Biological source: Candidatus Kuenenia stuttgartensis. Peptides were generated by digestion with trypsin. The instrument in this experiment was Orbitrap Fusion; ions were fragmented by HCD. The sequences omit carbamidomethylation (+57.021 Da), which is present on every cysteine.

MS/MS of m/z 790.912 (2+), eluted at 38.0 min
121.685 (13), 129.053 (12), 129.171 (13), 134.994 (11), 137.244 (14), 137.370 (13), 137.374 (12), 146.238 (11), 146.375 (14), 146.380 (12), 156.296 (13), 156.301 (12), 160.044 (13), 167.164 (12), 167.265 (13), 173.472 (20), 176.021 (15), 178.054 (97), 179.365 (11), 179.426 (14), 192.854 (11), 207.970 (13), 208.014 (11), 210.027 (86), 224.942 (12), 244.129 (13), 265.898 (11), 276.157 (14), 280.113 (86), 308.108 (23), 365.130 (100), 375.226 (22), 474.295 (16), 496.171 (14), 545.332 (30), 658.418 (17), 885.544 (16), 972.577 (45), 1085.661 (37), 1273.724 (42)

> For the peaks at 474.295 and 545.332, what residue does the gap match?
Gap: 71.037 | Match: alanine (A) | Residue mass: 71.037

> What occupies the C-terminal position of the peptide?
It is lysine (K).

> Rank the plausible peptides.
CFGMLSNLIAVVEK
Confidence: 99%

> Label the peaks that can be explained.
365.130 = b3, 280.113 = a2, 972.577 = y9, 1273.724 = y12, 1085.661 = y10, 545.332 = y5, 308.108 = b2, 375.226 = y3, 658.418 = y6, 474.295 = y4, 885.544 = y8, 496.171 = b4, 276.157 = y2

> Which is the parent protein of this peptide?
Methyltransferase type 11 domain-containing protein (KsCSTR_35010, Q1Q6V3, Kuenenia stuttgartiensis), residues 218 to 231.

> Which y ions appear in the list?
y2, y3, y4, y5, y6, y8, y9, y10 and y12.

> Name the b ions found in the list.
b2, b3 and b4.

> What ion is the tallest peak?
m/z 365.130 is due to b3, that is, the first 3 residues (CFG), charge 1+.